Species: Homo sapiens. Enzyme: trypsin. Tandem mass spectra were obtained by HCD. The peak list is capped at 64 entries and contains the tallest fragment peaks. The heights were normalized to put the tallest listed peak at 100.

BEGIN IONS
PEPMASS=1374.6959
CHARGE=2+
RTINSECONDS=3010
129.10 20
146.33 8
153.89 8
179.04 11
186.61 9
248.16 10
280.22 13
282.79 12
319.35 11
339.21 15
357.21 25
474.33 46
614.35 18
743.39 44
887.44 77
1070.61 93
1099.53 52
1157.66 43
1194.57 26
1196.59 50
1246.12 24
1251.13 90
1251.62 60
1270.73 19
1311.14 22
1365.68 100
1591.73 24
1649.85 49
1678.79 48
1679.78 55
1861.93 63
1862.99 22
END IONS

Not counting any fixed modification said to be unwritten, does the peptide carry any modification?
Modifications to report: none.

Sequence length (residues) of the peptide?
Length: 24 residues.

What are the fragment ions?
y2 +TK = 248.16; y4 +LI = 474.33; y9 = 1070.61; y10 +S = 1157.66; y11 +L = 1270.73; y14 +SYE = 1649.85; y16 +PD = 1861.93; y21²⁺ = 1196.59; y22²⁺ +V = 1246.12; b3 +KEV = 357.21; b5 +KE = 614.35; b6 +E = 743.39; b8 +GS = 887.44; b10 +PD = 1099.53; b14 = 1591.73; b15 +S = 1678.79; b21²⁺ = 1194.57; b22²⁺ +I = 1251.13; y1-H2O = 129.10; b3-H2O = 339.21; precursor-H2O²⁺ = 1365.68; b15 13C = 1679.78

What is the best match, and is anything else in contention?
KEVKEEGSPDSYELSPQLEELITK
P(correct): 0.99

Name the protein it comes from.
Retinoic acid receptor gamma (RARG, P13631), residues 169 to 192.

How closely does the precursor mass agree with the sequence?
Calculated m/z: 1374.6949; error: +0.7 ppm.

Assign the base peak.
What appears at m/z 1365.68 is precursor-H2O²⁺, namely the whole peptide after loss of water.

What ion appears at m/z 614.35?
Peak m/z 614.35 -> b5: the first 5 residues (KEVKE), charge 1+.